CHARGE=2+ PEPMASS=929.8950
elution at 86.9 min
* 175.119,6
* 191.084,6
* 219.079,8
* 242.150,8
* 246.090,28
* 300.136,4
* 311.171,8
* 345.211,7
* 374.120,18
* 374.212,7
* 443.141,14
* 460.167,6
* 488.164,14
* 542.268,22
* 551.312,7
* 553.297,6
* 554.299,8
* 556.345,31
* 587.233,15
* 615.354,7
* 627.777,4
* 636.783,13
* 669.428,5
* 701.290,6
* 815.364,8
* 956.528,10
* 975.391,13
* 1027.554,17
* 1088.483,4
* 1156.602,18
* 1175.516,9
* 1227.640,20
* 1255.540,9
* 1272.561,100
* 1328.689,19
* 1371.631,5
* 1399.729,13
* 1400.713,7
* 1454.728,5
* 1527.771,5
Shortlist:
1. C[Pyro-carbamidomethyl]VMNVPSLC[Carbamidomethyl]GTDHTER - 70%
Marked peaks: y1 = 175.12 | internal MN = 246.09 | internal NVP = 311.17 | b3 = 374.12 | a4 = 460.17 | b4 = 488.16 | y4 = 542.27 | b5 = 587.23 | y11-H2O++ = 627.78 | y11++ = 636.78 | y7 = 815.36 | y8 = 975.39 | y9 = 1088.48 | y10 = 1175.52 | y11-NH3 = 1255.54 | y11 = 1272.56 | y12 = 1371.63

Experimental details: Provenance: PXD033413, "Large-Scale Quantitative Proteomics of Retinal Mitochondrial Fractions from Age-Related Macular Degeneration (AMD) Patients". Biological source: Homo sapiens. Sample conditions: material: retinal pigment epithelium, organelle-enriched fraction; clinical group: no AMD (Minnesota Grading System stage 1). Enzymatic digestion was performed using trypsin. The mass spectrometer was Orbitrap Fusion Lumos.